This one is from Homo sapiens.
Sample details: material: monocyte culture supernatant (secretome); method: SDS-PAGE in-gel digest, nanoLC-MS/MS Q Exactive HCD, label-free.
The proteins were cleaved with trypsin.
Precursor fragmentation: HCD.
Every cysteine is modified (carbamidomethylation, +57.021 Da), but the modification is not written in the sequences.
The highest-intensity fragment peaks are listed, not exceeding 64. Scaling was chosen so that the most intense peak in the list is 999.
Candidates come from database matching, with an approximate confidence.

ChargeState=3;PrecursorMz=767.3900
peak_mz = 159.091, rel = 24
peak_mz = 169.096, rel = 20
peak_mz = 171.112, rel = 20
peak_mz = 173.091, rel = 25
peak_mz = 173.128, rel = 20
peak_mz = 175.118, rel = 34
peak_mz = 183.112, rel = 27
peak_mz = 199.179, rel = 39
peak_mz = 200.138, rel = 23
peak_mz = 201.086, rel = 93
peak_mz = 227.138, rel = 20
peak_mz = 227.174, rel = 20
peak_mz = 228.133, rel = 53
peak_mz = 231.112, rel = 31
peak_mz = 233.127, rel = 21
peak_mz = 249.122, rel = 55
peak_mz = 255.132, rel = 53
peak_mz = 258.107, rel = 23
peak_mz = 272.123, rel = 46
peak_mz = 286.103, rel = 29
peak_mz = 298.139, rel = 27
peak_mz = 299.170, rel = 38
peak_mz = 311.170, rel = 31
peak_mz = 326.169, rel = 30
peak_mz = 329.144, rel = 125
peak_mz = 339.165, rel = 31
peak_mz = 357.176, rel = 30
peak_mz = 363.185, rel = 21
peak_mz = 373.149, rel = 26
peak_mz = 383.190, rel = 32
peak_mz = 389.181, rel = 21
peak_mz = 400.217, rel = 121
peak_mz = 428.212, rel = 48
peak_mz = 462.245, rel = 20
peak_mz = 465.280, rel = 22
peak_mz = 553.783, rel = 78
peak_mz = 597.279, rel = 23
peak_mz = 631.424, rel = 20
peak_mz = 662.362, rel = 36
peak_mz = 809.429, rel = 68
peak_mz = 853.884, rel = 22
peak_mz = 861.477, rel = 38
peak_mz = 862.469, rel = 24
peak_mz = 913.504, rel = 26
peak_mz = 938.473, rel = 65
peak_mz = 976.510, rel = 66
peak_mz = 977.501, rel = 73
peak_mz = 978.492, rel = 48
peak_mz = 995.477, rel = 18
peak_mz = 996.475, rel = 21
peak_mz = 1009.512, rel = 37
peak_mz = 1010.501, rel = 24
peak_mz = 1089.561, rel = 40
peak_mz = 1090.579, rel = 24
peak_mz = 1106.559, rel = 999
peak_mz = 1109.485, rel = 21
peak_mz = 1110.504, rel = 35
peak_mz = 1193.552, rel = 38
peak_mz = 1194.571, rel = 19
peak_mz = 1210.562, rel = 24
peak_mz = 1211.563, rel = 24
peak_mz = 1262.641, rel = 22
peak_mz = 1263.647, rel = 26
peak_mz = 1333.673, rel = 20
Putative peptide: [+43.0058]-AGGPGLERGEAGVPAEFSIWTR
Conf.: 0.90
Modified residues: carbamylation on the N-terminus
Formula: C101H154N30O32
Precursor mass error: +5.9 ppm
Share of listed intensity explained: 53%
Protein's organism: Homo sapiens
Precursor neutral mass: 2299.148 Da
Interpreted peaks: y1 (175.118); y3 (462.245); y5 (662.362); y6 (809.429); y7 (938.473); y8 (1009.512); y9 (1106.559); y9²⁺ (553.783); y11 (1262.641); y12 (1333.673); b13 (1194.571); internal PA (169.096); internal GL (171.112); internal EA-CO (173.091); internal EA (201.086); internal AGV (228.133); internal GEA (258.107); internal PAE (298.139); internal EAGV (357.176); imm W (159.091); y11+i (1263.647)